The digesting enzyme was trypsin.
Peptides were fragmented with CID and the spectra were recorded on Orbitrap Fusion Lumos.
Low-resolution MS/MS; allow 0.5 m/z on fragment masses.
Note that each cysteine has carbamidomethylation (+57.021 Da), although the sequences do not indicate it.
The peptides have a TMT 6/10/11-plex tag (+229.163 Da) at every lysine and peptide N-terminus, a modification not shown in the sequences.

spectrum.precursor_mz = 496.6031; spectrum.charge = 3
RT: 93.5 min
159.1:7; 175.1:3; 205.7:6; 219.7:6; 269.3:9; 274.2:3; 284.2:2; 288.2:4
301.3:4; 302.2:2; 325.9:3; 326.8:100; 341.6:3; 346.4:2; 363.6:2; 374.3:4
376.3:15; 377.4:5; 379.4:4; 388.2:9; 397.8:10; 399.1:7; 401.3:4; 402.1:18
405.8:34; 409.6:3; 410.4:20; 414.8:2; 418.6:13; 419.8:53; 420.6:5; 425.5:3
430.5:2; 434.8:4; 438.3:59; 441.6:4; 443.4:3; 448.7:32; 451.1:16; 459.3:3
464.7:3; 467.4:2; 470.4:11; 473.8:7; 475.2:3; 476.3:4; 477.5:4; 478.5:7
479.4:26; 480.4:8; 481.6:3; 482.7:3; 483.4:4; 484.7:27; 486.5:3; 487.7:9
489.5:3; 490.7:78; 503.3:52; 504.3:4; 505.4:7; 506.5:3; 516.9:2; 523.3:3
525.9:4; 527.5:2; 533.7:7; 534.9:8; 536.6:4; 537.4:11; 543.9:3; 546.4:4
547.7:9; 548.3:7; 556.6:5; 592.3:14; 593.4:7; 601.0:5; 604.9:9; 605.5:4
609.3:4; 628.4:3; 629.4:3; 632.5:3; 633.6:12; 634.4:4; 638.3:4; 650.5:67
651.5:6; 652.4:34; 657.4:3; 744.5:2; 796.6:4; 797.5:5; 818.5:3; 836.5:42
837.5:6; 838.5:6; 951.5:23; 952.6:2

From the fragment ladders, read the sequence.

Given a precursor m/z of 496.6031 and a charge of 3+, the neutral mass equals 1486.787 Da.

Stepping through the y ions from the C-terminus, beginning from water plus a proton (19.018):
y1 175.1: +156.1 = R
y2 288.2: +113.1 = L/I
y4 503.3: +215.1 = a gap (could be N + T, or Q + S, in either order)
y5 650.5: +147.2 = F
y6 836.5: +186.0 = W
y7 951.5: +115.0 = D
From the last y ion up to MH+: 536.3 = a gap (could be C(+57.02) + F, or C(+57.02) + M(+15.99), after taking off the terminal +229.16, in either order)

b series from the N-terminal end, starting value H+ (1.007):
b1 301.3: +300.3 = A with the terminal +229.16
b2 438.3: +137.0 = H
b3 537.4: +99.1 = V
b4 652.4: +115.0 = D
b5 838.5: +186.1 = W

Putting the steps together: AHVDWF[215.1]LR. This is not a full sequence. Mass does not tell L from I, so L stands for either.

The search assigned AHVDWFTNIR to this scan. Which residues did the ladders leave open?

215.1 = TN (calculated 215.091)
Whole peptide: calculated 1486.788 Da, measured 1486.787.

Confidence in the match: very strong, 99%
Fragment annotation: 175.1 (y1), 288.2 (y2), 503.3 (y4), 650.5 (y5), 836.5 (y6), 418.6 (y6++), 951.5 (y7), 476.3 (y7++), 301.3 (b1), 438.3 (b2), 537.4 (b3), 269.3 (b3++), 652.4 (b4), 326.8 (b4++), 838.5 (b5), 419.8 (b5++), 534.9 (b7-H2O++), 410.4 (a2), 490.7 (precursor-H2O+++), 159.1 (imm(W)), 504.3 (y4 isotope), 651.5 (y5 isotope), 837.5 (y6 isotope), 952.6 (y7 isotope)